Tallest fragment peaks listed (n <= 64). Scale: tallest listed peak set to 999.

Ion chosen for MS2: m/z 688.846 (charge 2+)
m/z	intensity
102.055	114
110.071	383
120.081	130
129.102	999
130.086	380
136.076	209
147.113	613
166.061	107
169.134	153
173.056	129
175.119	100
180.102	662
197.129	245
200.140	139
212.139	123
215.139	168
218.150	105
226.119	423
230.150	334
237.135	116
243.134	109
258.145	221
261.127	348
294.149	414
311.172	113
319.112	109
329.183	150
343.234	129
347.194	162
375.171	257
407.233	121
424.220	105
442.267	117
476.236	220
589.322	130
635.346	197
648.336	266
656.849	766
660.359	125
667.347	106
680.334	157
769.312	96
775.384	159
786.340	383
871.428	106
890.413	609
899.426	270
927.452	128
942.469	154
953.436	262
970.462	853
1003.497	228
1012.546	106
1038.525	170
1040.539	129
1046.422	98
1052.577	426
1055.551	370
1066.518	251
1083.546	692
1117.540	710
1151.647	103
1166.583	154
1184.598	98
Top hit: no reliable match
Observed mass: 1375.677 Da

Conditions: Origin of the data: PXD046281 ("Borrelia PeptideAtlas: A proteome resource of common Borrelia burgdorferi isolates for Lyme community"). The sample comes from Borreliella burgdorferi. The sample: run type: fraction series; strain: B31-5A4; extract: total proteome, high pH reversed-phase fractionation; fraction: fraction 9.